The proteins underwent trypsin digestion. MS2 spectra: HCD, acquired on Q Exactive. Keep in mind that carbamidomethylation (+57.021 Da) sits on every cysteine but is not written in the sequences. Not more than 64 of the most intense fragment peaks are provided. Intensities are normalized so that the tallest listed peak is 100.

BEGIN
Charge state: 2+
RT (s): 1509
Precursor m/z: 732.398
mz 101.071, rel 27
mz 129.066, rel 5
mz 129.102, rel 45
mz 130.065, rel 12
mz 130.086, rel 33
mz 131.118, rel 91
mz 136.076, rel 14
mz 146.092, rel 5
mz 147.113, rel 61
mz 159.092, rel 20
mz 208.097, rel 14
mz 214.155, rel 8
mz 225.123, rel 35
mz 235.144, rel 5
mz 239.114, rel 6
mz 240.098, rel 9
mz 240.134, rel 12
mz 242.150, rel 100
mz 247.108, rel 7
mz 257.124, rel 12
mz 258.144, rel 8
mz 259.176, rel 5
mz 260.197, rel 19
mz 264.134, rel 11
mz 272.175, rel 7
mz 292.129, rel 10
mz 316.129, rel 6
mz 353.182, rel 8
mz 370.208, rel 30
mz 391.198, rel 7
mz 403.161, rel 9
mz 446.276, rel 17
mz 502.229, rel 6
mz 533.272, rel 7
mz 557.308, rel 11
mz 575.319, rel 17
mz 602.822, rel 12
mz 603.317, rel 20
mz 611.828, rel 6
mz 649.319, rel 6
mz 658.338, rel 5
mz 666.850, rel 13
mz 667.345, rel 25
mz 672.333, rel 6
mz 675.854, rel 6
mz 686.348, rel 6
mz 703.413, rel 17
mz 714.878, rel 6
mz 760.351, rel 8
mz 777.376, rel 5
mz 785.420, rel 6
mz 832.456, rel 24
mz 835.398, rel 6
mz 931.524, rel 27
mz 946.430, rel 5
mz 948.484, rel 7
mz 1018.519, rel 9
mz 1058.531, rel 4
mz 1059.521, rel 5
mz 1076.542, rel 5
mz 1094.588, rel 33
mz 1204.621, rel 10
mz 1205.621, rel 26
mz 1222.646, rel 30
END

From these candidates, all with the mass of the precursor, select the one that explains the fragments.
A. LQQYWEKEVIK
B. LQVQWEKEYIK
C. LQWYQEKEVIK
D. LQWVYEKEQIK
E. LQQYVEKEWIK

Answer: E

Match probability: 0.99
What each peak is:
m/z 101.071: imm(Q)
m/z 129.102: y1-18
m/z 130.086: y1-17
m/z 136.076: imm(Y)
m/z 147.113: y1
m/z 159.092: imm(W)
m/z 214.155: a2
m/z 225.123: b2-17
m/z 240.134: internal EK-18
m/z 242.150: b2
m/z 257.124: internal QQ
m/z 258.144: internal EK
m/z 260.197: y2
m/z 264.134: internal QY-28
m/z 292.129: internal QY
m/z 316.129: internal EW
m/z 353.182: b3-17
m/z 370.208: b3
m/z 391.198: internal QYV
m/z 446.276: y3
m/z 533.272: b4
m/z 557.308: y4-18
m/z 575.319: y4
m/z 602.822: y9-18^2
m/z 603.317: y9-17^2
m/z 611.828: y9^2
m/z 666.850: y10-18^2
m/z 667.345: y10-17^2
m/z 675.854: y10^2
m/z 703.413: y5
m/z 832.456: y6
m/z 931.524: y7
m/z 1018.519: b8
m/z 1094.588: y8
m/z 1205.621: y9-17
m/z 1222.646: y9